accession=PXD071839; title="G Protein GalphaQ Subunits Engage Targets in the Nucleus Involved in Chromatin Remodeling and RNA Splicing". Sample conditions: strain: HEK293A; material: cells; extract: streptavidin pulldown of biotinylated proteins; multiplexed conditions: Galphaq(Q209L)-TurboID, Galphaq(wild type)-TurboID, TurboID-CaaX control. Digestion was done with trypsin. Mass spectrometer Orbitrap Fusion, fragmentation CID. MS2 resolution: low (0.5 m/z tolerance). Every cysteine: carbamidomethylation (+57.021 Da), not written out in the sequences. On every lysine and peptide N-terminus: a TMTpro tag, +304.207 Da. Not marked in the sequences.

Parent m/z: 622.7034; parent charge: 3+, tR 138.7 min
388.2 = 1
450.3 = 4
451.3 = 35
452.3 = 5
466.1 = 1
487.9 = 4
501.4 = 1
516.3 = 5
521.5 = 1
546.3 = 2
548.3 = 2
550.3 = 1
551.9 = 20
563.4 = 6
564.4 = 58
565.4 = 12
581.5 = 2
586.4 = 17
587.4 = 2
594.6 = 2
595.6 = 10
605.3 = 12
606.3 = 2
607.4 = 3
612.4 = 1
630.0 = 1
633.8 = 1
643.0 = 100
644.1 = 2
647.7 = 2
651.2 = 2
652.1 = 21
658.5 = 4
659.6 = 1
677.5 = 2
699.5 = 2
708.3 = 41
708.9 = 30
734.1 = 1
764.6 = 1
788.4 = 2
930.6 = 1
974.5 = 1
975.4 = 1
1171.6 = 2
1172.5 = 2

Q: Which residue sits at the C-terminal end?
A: K, that is, lysine.

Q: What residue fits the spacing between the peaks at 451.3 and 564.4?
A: Peak-to-peak difference 113.1; matches leucine or isoleucine (L/I), residue mass 113.1.

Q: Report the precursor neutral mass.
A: It comes to 1865.088 Da, via (m/z − 1.00728) × 3.

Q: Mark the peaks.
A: 451.3 = y1 +K | 564.4 = y2 +L | 487.9 = b6²⁺ | 516.3 = b7²⁺ +G | 551.9 = b8²⁺ +A | 595.6 = b9²⁺ +S | 652.1 = b10²⁺ +I | 708.3 = b11²⁺ +L | 1171.6 = b9-H2O | 586.4 = b9-H2O²⁺ | 643.0 = b10-H2O²⁺ | 452.3 = y1 iso1 | 565.4 = y2 iso1 | 1172.5 = b9-H2O iso1

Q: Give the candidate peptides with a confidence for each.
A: ESPGLWGASILK
ID confidence: confident

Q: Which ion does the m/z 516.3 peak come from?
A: Peak at m/z 516.3, assigned b7²⁺: the first 7 residues (ESPGLWG), charge 2+.

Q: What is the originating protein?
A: Protein AHNAK2 (AHNAK2, Q8IVF2), residues 5427 to 5438.

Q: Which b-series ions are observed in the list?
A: b6, b7, b8, b9, b10 and b11.